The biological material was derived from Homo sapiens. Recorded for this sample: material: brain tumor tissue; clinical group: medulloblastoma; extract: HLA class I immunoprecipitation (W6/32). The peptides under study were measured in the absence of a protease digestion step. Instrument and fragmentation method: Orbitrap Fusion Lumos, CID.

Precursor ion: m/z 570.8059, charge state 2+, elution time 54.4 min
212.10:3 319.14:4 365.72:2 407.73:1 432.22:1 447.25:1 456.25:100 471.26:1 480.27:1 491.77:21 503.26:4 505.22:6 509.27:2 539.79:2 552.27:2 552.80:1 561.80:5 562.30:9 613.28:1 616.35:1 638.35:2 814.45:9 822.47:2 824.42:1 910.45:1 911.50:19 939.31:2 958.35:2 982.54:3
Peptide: GTAPPTLALHY 99%
Modifications: none | Molecular formula: C53H81N13O15 | Mass error: -0.2 ppm | Intensity explained: 85% | Protein: Protein lyl-1 (LYL1, P12980) | Position in protein: 94-104 | Protein's organism: Homo sapiens | Neutral mass: 1139.597 Da | Order not shown by the fragments: G1-T2, P5-T6
Ion assignments:
b3-H2O 212.10
y2 319.14
y7²⁺ 407.73
y3 432.22
y8-H2O²⁺ 447.25
y8²⁺ 456.25
b10-H2O²⁺ 471.26
b10²⁺ 480.27
y9²⁺ 491.77
y4 503.26
prec-H2O²⁺ 561.80
y5 616.35
b7 638.35
y7 814.45
b9 822.47
y8 911.50
y9 982.54